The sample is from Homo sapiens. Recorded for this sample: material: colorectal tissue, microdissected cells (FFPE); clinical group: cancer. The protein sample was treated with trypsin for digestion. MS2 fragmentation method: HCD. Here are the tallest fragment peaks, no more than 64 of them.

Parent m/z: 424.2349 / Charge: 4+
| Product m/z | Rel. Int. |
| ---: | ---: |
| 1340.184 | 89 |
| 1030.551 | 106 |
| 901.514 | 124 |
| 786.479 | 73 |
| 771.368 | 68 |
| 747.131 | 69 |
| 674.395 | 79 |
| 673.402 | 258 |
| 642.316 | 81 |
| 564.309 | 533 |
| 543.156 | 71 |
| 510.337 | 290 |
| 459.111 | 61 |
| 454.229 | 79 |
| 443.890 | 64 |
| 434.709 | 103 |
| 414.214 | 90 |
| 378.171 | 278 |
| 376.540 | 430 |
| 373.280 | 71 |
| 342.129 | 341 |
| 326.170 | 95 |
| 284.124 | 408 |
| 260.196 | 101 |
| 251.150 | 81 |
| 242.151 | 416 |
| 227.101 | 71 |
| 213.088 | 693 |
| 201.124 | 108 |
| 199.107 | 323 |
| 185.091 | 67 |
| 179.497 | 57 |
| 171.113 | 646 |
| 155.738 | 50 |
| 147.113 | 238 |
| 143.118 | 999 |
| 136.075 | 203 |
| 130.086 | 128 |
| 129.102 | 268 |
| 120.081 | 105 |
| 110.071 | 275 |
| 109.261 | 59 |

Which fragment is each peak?
- 143.118: a2
- 213.088: int(PD)
- 171.113: b2
- 564.309: y9++
- 376.540: y9+++
- 242.151: b3
- 284.124: int(APD)
- 342.129: int(PED)
- 199.107: int(PE-CO)
- 510.337: y4
- 110.071: immonium H
- 129.102: y1-H2O
- 673.402: y5
- 147.113: y1
- 136.075: immonium Y
- 130.086: y1-NH3
- 901.514: y7
- 1030.551: y8
- 260.196: y2
- 326.170: int(PDL)
- 414.214: int(LYH)
- 251.150: int(HL)
- 454.229: b5
- 786.479: y6
- 227.101: int(PE)
- 373.280: y3
- 185.091: int(PD-CO)

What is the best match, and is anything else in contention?
GLAPDLPEDLYHLIK
ID confidence: confident, 99%

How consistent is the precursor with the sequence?
With a calculated m/z of 424.2344, the error comes to +1.1 ppm.